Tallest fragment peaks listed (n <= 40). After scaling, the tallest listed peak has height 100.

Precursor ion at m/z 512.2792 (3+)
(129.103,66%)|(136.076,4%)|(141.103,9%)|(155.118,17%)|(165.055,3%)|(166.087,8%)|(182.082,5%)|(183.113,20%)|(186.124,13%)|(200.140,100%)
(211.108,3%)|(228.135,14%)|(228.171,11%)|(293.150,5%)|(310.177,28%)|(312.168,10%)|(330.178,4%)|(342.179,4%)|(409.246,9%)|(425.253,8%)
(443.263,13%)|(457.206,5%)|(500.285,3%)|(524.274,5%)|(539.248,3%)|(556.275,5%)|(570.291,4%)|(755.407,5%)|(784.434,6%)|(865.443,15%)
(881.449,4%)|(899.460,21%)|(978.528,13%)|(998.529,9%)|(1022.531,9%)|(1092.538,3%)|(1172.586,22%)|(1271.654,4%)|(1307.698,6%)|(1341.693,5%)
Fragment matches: y1 +Y 182.082, y2 +K 310.177, y3 +V 409.246, y4 +D 524.274, y8 865.443, y9 +L 978.528, y13 1307.698, b2 +NI 228.135, b9 784.434, y2-NH3 293.150, b2-NH3 211.108, b10-NH3 881.449, a2 200.140, int. GK 186.124, int. VK 228.171, int. GSGK 330.178, int. LGGN 342.179, imm. Y 136.076
Candidate peptides:
1) NIGSGKLGGNLDVKY, secure
PTMs: none
Formula: C67H111N19O22
Error: +0.4 ppm
Explained intensity: 50%
Backbone bonds with an ion: 8 of 14
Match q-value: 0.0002
Protein match: Probable voltage-dependent anion-selective channel (vdac-1, Q21752)
Location: 49-63
Species: Caenorhabditis elegans
Neutral mass: 1533.816 Da

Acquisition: Taxon: Caenorhabditis elegans. Sample conditions: strain: syp-4::ha(ie29); gfp::cosa-1(meIs8); genotype: HA-tagged SYP-4, GFP-tagged COSA-1; material: meiotic nuclei from germline; time: young adult (48 hours after L1); medium: peptone-enriched nematode growth medium with E. coli OP50; treatment: bait: anti-HA antibody (SYP-4::HA); extract: anti-HA immunoprecipitation, in-gel digestion. The digestion used chymotrypsin.